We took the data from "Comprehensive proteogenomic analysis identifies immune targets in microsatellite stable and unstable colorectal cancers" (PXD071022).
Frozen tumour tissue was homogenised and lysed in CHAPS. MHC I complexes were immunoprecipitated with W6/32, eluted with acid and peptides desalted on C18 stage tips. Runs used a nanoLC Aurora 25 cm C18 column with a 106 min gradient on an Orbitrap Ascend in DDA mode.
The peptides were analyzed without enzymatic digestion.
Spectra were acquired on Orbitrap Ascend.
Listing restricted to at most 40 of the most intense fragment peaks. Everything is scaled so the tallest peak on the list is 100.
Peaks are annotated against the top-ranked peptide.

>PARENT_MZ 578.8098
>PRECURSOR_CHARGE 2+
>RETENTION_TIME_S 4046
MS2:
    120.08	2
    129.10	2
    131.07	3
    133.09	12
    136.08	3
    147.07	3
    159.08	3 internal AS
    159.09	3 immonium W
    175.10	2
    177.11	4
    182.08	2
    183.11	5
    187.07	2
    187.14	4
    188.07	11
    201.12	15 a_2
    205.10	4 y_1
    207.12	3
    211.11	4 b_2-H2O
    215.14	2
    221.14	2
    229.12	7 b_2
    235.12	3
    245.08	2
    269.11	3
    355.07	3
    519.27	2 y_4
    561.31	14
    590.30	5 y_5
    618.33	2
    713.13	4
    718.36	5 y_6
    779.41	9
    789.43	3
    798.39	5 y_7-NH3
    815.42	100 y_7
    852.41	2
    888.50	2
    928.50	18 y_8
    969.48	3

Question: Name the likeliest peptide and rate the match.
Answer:
  EVLPQARASW (prob. 0.99)